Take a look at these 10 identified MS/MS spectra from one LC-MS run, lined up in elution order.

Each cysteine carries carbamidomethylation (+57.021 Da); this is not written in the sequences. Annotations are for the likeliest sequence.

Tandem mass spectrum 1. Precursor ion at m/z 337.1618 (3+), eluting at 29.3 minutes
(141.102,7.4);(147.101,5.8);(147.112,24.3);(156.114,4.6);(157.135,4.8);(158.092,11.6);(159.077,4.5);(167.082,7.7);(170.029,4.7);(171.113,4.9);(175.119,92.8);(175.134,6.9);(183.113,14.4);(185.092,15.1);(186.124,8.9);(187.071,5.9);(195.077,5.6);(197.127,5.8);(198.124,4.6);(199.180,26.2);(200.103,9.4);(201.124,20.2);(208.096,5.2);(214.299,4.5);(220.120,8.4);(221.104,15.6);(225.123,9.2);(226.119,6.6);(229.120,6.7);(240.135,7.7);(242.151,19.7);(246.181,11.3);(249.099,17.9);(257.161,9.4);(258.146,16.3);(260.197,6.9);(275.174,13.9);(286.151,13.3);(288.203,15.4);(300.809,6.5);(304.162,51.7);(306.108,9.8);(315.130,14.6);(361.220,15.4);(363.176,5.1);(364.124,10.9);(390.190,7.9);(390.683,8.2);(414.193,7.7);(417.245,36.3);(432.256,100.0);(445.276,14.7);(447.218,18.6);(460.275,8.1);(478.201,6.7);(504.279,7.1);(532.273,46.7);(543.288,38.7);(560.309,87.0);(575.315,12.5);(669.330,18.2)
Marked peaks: y1 = 175.119 | y2 = 304.162 | y3 = 417.245 | y4 = 532.273 | y5 = 669.330 | b4 = 478.201 | y1-NH3 = 158.092 | y2-H2O = 286.151 | y6-H2O++ = 390.190 | y6-NH3++ = 390.683 | b2-H2O = 195.077 | a2 = 185.092 | internal PQH = 363.176
Top candidate: DPQHDLER
Confidence in the match: 0.99
Runners-up: none
Precursor error: +1.1 ppm | Matched intensity: 31% | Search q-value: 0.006

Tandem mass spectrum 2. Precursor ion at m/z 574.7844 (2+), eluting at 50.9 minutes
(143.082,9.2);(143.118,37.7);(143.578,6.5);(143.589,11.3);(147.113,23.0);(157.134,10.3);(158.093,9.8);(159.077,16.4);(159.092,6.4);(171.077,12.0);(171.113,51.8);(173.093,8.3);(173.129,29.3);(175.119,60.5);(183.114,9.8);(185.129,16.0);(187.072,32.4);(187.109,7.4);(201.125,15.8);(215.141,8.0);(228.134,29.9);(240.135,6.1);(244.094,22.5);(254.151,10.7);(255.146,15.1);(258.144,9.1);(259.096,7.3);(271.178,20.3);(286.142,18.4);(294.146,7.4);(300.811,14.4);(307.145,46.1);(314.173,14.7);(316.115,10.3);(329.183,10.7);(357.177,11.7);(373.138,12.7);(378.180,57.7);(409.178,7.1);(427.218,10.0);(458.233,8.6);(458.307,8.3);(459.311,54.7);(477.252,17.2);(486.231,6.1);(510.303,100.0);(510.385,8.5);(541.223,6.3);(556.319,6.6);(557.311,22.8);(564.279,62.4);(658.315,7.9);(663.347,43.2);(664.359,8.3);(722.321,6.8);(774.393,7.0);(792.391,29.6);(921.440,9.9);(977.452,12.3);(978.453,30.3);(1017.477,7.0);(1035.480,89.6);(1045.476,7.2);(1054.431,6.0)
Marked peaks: y1 = 147.113 | y2 = 307.145 | y3 = 378.180 | y4 = 477.252 | y5 = 564.279 | y6 = 663.347 | y7 = 792.391 | y8 = 921.440 | y9 = 978.453 | y10 = 1035.480 | b2 = 171.113 | b3 = 228.134 | b4 = 357.177 | y10-H2O = 1017.477 | a2 = 143.118 | a4 = 329.183 | internal GE-CO = 159.077 | internal GE = 187.072 | internal VS = 187.109 | internal SVA-H2O = 240.135 | internal GGE = 244.094 | internal SVA = 258.144 | internal GEE = 316.115 | internal GGEE = 373.138
Top candidate: LGGEEVSVACK
Confidence in the match: 0.99
Runners-up: none
Precursor error: -0.1 ppm | Matched intensity: 52% | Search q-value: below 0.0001

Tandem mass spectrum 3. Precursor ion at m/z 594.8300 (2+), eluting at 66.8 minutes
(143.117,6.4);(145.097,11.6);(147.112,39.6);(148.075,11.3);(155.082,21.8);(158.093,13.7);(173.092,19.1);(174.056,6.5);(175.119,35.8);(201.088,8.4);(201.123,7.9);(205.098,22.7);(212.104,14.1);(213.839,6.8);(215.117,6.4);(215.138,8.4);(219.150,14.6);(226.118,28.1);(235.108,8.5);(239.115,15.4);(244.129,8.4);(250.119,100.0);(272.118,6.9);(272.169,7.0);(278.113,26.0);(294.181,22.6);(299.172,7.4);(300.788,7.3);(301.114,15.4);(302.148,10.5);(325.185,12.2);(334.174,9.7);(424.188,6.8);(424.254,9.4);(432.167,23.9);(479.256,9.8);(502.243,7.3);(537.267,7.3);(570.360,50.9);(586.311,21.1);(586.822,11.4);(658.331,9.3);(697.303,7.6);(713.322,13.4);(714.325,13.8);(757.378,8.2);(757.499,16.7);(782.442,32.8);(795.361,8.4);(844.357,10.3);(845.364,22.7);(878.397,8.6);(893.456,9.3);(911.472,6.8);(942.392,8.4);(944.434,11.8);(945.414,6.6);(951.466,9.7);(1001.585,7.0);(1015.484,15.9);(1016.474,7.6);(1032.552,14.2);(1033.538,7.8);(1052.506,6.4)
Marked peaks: y1 = 175.119 | y7 = 757.499 | y9 = 1032.552 | b3 = 432.167 | b5 = 658.331 | b8++ = 479.256 | y1-NH3 = 158.093 | y2-NH3 = 215.117 | y3-NH3 = 302.148 | precursor-NH3++ = 586.311
Top candidate: RCDIIVISGR
Confidence in the match: 0.98
Runners-up: none
Precursor error: +0.8 ppm | Matched intensity: 17% | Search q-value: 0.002

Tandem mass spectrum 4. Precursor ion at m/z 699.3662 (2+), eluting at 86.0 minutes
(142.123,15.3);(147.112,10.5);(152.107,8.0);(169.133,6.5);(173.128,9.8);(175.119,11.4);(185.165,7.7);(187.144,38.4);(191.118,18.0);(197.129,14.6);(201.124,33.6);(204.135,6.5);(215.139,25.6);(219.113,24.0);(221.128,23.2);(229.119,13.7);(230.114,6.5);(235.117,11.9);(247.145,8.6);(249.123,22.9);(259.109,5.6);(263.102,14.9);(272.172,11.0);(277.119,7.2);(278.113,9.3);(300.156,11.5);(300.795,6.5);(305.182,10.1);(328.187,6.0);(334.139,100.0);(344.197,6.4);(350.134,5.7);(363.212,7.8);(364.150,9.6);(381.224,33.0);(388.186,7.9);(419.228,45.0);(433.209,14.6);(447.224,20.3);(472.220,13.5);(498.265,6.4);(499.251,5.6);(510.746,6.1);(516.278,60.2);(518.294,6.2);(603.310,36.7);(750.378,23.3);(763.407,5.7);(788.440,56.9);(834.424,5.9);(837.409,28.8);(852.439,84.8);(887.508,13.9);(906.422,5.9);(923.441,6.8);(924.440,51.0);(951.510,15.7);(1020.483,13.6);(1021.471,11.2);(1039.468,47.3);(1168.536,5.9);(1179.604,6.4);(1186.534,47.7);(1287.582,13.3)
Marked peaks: y1 = 147.112 | y3 = 381.224 | y7 = 852.439 | y8 = 951.510 | b2 = 219.113 | b3 = 334.139 | b4 = 447.224 | y3-H2O = 363.212 | y7-CH4SO = 788.440 | y8-CH4SO = 887.508 | a2 = 191.118 | a4 = 419.228 | internal ADI = 300.156 | internal DIV = 328.187 | internal PM[Oxidation]NL = 472.220
Top candidate: FADIVPM[Oxidation]NLPHK
Confidence in the match: 0.99
Runners-up: none
Precursor error: +0.4 ppm | Matched intensity: 38% | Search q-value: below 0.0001

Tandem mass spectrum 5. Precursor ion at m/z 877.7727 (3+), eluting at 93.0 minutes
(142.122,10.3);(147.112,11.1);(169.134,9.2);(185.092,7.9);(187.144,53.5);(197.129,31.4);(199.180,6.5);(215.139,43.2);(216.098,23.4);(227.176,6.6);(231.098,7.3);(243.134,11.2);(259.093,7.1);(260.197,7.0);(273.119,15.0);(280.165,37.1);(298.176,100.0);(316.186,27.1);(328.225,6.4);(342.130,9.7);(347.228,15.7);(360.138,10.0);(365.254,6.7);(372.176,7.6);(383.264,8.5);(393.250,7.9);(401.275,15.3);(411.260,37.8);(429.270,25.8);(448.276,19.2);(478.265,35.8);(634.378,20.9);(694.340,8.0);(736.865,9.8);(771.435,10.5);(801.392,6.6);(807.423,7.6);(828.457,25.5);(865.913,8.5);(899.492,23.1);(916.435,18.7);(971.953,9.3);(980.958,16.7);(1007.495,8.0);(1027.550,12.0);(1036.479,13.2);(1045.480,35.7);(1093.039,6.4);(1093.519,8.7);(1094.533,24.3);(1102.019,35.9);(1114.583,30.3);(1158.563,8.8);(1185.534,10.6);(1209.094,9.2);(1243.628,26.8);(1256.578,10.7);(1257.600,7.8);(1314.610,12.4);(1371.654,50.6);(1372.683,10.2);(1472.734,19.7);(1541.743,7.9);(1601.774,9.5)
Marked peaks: y1 = 147.112 | y2 = 260.197 | y3 = 347.228 | y4 = 448.276 | y6 = 634.378 | y7 = 771.435 | y8 = 828.457 | y9 = 899.492 | y10 = 1027.550 | y11 = 1114.583 | y12 = 1243.628 | y14 = 1472.734 | y14++ = 736.865 | y15 = 1601.774 | y15++ = 801.392 | y16++ = 865.913 | y17++ = 916.435 | y18++ = 980.958 | y19++ = 1045.480 | y20++ = 1102.019 | y21++ = 1158.563 | y22++ = 1209.094 | b2 = 215.139 | b3 = 316.186 | b4 = 429.270 | y18-H2O++ = 971.953 | y19-H2O++ = 1036.479 | b2-H2O = 197.129 | b3-H2O = 298.176 | b4-H2O = 411.260 | b12-NH3 = 1371.654 | a2 = 187.144 | a4 = 401.275 | internal II-CO = 199.180 | internal SQ = 216.098 | internal II = 227.176 | internal ET = 231.098 | internal IE = 243.134 | internal EE = 259.093 | internal TII = 328.225 | internal EET-H2O = 342.130 | internal EET = 360.138 | internal IEE = 372.176
Top candidate: LTTIIEETEETQESQAGHSVTSLK
Confidence in the match: 0.99
Runners-up: none
Precursor error: +1.5 ppm | Matched intensity: 77% | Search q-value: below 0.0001

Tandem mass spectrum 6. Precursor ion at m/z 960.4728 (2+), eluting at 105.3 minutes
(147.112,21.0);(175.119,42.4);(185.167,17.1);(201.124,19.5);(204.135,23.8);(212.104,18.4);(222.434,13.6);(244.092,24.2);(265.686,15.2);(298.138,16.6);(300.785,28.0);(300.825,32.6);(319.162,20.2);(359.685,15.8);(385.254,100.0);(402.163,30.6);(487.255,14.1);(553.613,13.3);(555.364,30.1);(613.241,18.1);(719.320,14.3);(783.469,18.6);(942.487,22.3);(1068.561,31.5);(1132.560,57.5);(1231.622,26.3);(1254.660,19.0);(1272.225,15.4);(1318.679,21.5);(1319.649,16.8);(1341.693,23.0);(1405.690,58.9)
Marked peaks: y1 = 175.119 | y3 = 385.254 | y5 = 555.364 | y7 = 783.469 | y10 = 1132.560 | y11 = 1231.622 | y12 = 1318.679 | y13 = 1405.690 | b4 = 402.163 | y10-CH4SO = 1068.561 | y12-CH4SO = 1254.660 | y13-CH4SO = 1341.693 | internal LS = 201.124 | internal QD = 244.092
Top candidate: SAQDLSSVSM[Oxidation]DEVGIPLR
Confidence in the match: 0.99
Runners-up: none
Precursor error: +0.2 ppm | Matched intensity: 60% | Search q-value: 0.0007

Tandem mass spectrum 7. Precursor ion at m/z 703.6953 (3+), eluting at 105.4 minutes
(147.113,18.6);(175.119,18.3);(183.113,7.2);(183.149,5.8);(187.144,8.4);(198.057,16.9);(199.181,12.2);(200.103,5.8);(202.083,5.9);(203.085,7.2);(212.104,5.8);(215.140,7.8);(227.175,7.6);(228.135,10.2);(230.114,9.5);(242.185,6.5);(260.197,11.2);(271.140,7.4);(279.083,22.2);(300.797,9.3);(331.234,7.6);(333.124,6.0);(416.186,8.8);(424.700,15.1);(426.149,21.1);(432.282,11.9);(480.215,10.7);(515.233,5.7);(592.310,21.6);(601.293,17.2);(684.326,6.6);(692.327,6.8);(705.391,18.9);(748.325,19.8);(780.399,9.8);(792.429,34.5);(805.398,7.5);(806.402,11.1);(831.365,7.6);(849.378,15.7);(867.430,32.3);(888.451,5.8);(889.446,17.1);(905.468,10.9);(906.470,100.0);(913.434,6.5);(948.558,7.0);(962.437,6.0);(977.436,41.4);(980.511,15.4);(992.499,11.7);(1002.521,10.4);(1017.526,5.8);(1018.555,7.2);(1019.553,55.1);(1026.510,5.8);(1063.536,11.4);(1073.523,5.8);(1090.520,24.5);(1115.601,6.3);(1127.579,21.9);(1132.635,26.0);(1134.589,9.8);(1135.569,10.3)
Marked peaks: y1 = 147.113 | y2 = 260.197 | y3 = 331.234 | y4 = 432.282 | y5 = 592.310 | y6 = 705.391 | y7 = 792.429 | y8 = 906.470 | y9 = 1019.553 | y10 = 1132.635 | b7 = 601.293 | b8 = 748.325 | b9 = 849.378 | b10 = 977.436 | b11 = 1090.520 | y2-H2O = 242.185 | y8-NH3 = 889.446 | y9-NH3 = 1002.521 | y10-NH3 = 1115.601 | b2-NH3 = 183.113 | b8-CH4SO = 684.326 | b9-H2O = 831.365 | b9-H2O++ = 416.186 | b10-CH4SO = 913.434 | b10-H2O++ = 480.215 | internal LL-CO = 199.181 | internal NS = 202.083 | internal TQ-H2O = 212.104 | internal LL = 227.175 | internal LN = 228.135 | internal TQ = 230.114 | internal CTA = 333.124
Top candidate: KAGGTGEM[Oxidation]TQLLNSLCTAIK
Confidence in the match: 0.99
Runners-up: none
Precursor error: +1.7 ppm | Matched intensity: 62% | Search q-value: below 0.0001

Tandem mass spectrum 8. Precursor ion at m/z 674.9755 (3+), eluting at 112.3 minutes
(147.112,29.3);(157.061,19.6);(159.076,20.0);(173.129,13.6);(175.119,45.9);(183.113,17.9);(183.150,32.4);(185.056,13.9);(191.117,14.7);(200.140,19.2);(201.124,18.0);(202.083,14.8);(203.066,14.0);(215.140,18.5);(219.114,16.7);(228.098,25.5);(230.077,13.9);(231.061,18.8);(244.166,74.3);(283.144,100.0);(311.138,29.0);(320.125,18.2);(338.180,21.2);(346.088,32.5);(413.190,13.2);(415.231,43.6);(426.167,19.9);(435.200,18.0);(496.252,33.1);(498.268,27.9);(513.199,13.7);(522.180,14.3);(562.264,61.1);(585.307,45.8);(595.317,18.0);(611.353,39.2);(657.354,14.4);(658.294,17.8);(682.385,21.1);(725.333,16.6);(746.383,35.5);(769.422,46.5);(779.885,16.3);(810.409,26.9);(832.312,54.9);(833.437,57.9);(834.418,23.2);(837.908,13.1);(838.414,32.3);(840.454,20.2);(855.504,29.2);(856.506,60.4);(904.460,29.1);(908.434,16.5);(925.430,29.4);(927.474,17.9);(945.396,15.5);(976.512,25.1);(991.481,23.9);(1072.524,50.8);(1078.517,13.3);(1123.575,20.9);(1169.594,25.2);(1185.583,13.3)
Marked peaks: y1 = 147.112 | y2 = 244.166 | y4 = 415.231 | y5 = 562.264 | y6++ = 338.180 | y7 = 746.383 | y9 = 904.460 | y10 = 991.481 | y10++ = 496.252 | y11 = 1078.517 | b2 = 311.138 | b3 = 426.167 | b4 = 513.199 | b7 = 832.312 | b8 = 945.396 | y5-CH4SO = 498.268 | y6-CH4SO = 611.353 | y7-CH4SO = 682.385 | y8-CH4SO = 769.422 | y9-CH4SO = 840.454 | a2 = 283.144 | internal FGD = 320.125
Top candidate: YFDSFGDLSSASAIM[Oxidation]GNPK
Confidence in the match: 0.99
Runners-up: none
Precursor error: +0.3 ppm | Matched intensity: 44% | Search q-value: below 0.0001
Looks chimeric with: AGHFPNTLLFDNTVGTYR [z=3] - y1 = 175.119 | b4 = 413.190 | y5 = 595.317 | b7 = 725.333 | y7 = 810.409 | b8 = 838.414 | y8 = 925.430 | y10 = 1185.583

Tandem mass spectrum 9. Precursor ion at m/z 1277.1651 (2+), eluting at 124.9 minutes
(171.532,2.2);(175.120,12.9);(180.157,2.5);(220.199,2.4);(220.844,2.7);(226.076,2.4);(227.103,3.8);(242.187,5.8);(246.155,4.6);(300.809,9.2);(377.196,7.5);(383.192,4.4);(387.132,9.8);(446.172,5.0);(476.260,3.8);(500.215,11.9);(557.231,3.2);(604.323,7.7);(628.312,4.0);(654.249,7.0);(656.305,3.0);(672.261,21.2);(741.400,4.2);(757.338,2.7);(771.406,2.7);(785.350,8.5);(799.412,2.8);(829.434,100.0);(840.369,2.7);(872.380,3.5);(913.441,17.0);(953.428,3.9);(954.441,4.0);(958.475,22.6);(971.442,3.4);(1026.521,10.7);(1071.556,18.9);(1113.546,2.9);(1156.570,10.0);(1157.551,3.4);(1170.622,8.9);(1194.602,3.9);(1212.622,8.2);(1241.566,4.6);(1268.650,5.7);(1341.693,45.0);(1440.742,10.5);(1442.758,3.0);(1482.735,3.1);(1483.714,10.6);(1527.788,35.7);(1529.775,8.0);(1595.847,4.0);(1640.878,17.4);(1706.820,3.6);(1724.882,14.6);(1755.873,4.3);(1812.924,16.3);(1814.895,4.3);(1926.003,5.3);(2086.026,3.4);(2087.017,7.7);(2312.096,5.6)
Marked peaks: y1 = 175.120 | y2 = 246.155 | y3 = 377.196 | y4 = 476.260 | y6 = 604.323 | y9 = 829.434 | y10 = 958.475 | y11 = 1071.556 | y12 = 1170.622 | y14 = 1341.693 | y15 = 1440.742 | y16 = 1527.788 | y17 = 1640.878 | y18 = 1755.873 | y19 = 1812.924 | y20 = 1926.003 | y21 = 2086.026 | y23 = 2312.096 | y23++ = 1156.570 | b2 = 242.187 | b5 = 628.312 | b6 = 741.400 | b8 = 913.441 | b9 = 1026.521 | b10 = 1113.546 | b11 = 1212.622 | b14 = 1482.735 | b15 = 1595.847 | b16 = 1724.882 | b11-H2O = 1194.602 | precursor-NH3++ = 1268.650 | internal PE = 227.103 | internal PEC = 387.132 | internal CLGD = 446.172 | internal PECL = 500.215 | internal PECLGD = 672.261 | y21 isotope = 2087.017
Top candidate: LKPECLGDISVGNVLEPGAGAVMAR
Confidence in the match: 0.99
Runners-up: none
Precursor error: +2.6 ppm | Matched intensity: 81% | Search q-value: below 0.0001

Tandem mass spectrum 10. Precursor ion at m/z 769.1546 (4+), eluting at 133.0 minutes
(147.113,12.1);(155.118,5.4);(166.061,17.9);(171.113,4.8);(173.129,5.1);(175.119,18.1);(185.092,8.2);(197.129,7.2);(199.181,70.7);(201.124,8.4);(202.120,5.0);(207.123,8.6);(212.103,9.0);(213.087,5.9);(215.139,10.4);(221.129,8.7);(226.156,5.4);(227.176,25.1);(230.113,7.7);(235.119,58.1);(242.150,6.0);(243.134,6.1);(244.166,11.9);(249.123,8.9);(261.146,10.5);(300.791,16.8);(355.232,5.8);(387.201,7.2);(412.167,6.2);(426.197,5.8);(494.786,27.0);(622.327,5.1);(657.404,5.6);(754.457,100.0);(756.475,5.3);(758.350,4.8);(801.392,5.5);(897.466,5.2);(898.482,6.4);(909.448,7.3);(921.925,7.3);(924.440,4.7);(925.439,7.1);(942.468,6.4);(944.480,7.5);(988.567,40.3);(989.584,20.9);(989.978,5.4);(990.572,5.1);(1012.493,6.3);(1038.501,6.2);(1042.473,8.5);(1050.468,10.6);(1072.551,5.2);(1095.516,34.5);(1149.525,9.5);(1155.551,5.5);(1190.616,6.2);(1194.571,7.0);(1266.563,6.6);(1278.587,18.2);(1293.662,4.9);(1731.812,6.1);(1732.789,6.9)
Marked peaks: y1 = 175.119 | y6 = 657.404 | y7 = 754.457 | y9 = 988.567 | y9++ = 494.786 | y11 = 1190.616 | b2 = 227.176 | b3 = 355.232 | a2 = 199.181
Top candidate: LIQTFAEQIFHTGFIHSDPHPGNVLVR
Confidence in the match: 0.90
Runners-up: none
Precursor error: -1.3 ppm | Matched intensity: 37% | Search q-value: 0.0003

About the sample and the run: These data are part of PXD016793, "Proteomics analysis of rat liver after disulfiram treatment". In terms of species, the sample is from Rattus norvegicus. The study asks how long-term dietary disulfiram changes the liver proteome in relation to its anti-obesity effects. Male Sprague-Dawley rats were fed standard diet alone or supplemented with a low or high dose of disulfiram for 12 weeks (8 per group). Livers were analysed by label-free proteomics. The sample: strain: Sprague-Dawley; material: liver; treatment: disulfiram; dose: 100 mg/kg body weight; medium: standard diet; time: 12 weeks. Digestion: trypsin. Mass spectrometer: Q Exactive. Fragmentation method: HCD.